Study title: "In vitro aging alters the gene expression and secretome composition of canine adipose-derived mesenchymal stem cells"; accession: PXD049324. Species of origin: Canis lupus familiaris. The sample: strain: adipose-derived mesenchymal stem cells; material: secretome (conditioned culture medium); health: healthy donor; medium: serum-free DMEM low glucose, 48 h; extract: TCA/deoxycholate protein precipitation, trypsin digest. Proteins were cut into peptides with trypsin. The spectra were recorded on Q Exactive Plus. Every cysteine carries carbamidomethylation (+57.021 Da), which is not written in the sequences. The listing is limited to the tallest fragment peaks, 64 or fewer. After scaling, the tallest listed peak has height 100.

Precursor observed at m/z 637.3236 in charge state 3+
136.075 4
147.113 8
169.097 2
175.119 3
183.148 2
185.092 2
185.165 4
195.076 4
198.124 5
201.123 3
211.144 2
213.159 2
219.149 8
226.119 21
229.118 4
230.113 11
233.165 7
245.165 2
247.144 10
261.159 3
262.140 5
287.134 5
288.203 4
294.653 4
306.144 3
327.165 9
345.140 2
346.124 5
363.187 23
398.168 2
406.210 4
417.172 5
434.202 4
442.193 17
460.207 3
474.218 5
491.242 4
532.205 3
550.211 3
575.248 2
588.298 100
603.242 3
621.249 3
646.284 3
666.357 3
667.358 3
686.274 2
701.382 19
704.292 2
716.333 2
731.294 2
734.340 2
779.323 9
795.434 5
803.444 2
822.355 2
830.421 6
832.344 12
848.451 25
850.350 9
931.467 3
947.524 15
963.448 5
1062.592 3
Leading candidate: TQGFTEDAIVFLPQTDK (near certain, 99%)
Modifications: none
Formula: C86H132N20O29
Theoretical neutral mass: 1908.9469 Da
Explained intensity: 82%
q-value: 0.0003
Order taken from the database: T1-Q2, T5-D7
Annotated peaks:
  588.30 y5
  848.45 y7
  363.19 y3
  226.12 PQ internal
  701.38 y6
  442.19 PQTD internal
  947.52 y8
  832.34 b8-H2O
  230.11 b2
  247.14 VF internal
  779.32 b7
  850.35 b8
  327.17 PQT internal
  147.11 y1
  219.15 VF-CO internal
  233.17 FL-CO internal
  963.45 b9
  474.22 y4-NH3
  287.13 b3
  417.17 b4-NH3
  198.12 PQ-CO internal
  346.12 TED internal
  262.14 y2
  294.65 y5^2+
  434.20 b4
  491.24 y4
  185.17 IV-CO internal
  406.21 a4
  261.16 FL internal
  646.28 b6-H2O
  306.14 GFT internal
  183.15 LP-CO internal
  211.14 LP internal
  345.14 QTD internal
  213.16 IV internal